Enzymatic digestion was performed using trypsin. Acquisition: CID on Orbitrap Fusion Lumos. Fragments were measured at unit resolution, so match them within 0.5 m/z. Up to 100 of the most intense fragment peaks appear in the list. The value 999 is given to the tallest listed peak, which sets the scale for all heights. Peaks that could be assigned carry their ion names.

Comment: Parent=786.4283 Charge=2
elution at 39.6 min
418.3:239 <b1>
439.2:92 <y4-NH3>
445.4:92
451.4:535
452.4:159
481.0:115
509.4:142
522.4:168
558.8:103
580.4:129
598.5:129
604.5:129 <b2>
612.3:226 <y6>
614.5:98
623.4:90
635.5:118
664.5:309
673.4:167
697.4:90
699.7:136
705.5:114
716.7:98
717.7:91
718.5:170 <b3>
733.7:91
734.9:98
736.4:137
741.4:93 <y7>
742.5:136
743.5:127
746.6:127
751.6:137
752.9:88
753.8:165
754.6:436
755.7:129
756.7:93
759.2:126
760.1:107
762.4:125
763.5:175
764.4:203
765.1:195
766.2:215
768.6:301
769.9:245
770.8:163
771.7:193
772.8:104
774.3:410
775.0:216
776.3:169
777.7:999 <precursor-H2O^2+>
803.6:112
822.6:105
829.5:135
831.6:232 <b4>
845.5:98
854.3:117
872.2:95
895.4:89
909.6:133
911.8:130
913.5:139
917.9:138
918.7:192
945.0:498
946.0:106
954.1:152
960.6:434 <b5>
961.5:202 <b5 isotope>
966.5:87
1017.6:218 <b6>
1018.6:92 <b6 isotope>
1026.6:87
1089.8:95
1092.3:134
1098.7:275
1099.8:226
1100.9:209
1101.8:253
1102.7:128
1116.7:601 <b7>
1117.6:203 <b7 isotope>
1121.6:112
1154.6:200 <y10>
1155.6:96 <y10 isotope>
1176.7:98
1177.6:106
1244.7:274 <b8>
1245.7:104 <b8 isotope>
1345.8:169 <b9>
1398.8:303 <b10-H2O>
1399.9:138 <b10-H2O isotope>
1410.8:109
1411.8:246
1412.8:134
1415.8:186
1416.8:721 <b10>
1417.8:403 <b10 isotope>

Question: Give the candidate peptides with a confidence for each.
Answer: [TMTpro]-IWNLEGVQTAH
Estimated confidence: 99%

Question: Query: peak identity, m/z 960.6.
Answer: The peak at m/z 960.6 is b5: the first 5 residues (IWNLE), charge 1+.

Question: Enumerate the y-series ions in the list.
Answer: y6, y7 and y10.

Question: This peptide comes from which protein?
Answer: Nucleoporin Nup37 (NUP37, Q8NFH4), residues 151 to 161.